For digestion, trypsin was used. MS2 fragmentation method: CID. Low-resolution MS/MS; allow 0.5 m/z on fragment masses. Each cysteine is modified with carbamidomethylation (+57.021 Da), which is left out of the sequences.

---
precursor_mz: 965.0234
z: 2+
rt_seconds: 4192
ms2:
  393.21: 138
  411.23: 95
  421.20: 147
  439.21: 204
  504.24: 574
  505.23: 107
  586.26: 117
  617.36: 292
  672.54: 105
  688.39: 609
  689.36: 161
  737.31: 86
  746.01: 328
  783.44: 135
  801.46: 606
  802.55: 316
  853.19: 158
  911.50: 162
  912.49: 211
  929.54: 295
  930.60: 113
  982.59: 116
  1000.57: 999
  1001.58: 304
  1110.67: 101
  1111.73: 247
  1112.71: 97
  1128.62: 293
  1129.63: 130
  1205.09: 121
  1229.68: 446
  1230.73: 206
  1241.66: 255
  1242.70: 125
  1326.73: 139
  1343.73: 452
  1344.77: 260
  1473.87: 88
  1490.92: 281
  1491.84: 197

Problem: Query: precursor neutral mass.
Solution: In daltons, 1928.032, from (m/z − 1.00728) × 2.

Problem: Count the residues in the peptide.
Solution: 18 amino acid residues.

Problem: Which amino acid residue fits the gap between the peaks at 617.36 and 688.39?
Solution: The two peaks differ by 71.03; this matches alanine (A), residue mass 71.04.

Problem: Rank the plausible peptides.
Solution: [Gln->pyro-Glu]-QLTIFNTQAQIAIGGKDK, very strong

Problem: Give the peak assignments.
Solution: y5 at 504.24, y6 at 617.36, y7 at 688.39, y10 at 1000.57, y11 at 1128.62, y12 at 1229.68, y13 at 1343.73, y13 2+ at 672.54, y14 at 1490.92, y14 2+ at 746.01, y16 2+ at 853.19, b4 at 439.21, b5 at 586.26, b11 at 1241.66, y11-H2O at 1110.67, y13-NH3 at 1326.73, b4-H2O at 421.20, b8-NH3 at 912.49, a4 at 411.23, b7-H2O or y8-H2O at 783.44, y8 or b7 at 801.46, b8-H2O or y9-H2O at 911.50, y9 or b8 at 929.54, y10-H2O or b9-H2O at 982.59, y5 iso1 at 505.23, y7 iso1 at 689.36, y10 iso1 at 1001.58, y11 iso1 at 1129.63, y12 iso1 at 1230.73, b11 iso1 at 1242.70, y13 iso1 at 1344.77, y14 iso1 at 1491.84

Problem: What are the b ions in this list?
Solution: b4, b5 and b11.